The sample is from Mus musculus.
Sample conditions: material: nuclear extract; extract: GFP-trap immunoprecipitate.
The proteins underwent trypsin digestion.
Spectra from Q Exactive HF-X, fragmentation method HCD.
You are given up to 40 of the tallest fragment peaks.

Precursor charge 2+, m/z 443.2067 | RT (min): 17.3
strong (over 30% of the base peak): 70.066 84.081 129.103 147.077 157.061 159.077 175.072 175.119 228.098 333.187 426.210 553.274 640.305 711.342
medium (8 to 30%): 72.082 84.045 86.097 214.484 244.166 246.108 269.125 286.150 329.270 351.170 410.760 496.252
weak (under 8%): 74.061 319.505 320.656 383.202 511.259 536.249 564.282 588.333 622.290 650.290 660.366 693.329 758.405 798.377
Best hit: SSASGYGTR, 0.99
Calculated monoisotopic mass: 884.3988 Da; Precursor mass error: +0.0 ppm; Cleavages seen: 7 of 8; Protein match: SAFB-like transcription modulator (Sltm, Q8CH25); Position in protein: 919-927; Taxon: Mus musculus
Peak labels: y(1) 175.119, y(3) 333.187, y(4) 496.252, y(5) 553.274, y(6) 640.305, y(6)++ 320.656, y(7) 711.342, y(8) 798.377, b(2) 175.072, b(3) 246.108, y(5)-NH3 536.249, y(6)-H2O 622.290, y(7)-H2O 693.329, b(2)-H2O 157.061, b(3)-H2O 228.098, a(2) 147.077, SA internal 159.077, immonium T 74.061